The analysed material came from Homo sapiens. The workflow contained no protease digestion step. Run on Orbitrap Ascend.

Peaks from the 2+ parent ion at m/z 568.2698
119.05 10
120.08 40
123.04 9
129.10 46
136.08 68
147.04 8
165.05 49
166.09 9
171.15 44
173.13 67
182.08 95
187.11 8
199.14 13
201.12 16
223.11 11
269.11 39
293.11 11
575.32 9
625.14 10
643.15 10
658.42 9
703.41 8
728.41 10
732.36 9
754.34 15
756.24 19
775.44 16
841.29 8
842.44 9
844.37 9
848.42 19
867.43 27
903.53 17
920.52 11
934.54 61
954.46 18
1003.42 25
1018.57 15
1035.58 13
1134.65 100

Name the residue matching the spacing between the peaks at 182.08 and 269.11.
The separation is 87.03, consistent with serine (S) at residue mass 87.03.

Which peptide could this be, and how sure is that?
YKYPSDISY
Confidence in the match: 0.99
Lower-ranked matches: none

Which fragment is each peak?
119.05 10 n/a
120.08 40 n/a
123.04 9 n/a
129.10 46 n/a
136.08 68 Y immonium
147.04 8 n/a
165.05 49 n/a
166.09 9 n/a
171.15 44 n/a
173.13 67 n/a
182.08 95 y1
187.11 8 n/a
199.14 13 n/a
201.12 16 n/a
223.11 11 n/a
269.11 39 y2
293.11 11 n/a
575.32 9 n/a
625.14 10 n/a
643.15 10 n/a
658.42 9 n/a
703.41 8 n/a
728.41 10 n/a
732.36 9 n/a
754.34 15 b6
756.24 19 n/a
775.44 16 n/a
841.29 8 n/a
842.44 9 n/a
844.37 9 y7
848.42 19 n/a
867.43 27 b7
903.53 17 n/a
920.52 11 n/a
934.54 61 n/a
954.46 18 b8
1003.42 25 n/a
1018.57 15 n/a
1035.58 13 n/a
1134.65 100 n/a
Looks chimeric with: SLFEKGLKNV (2+, m/z 567.83): b2 201.12, y6 658.42, b7 775.44, b8 903.53, y8 934.54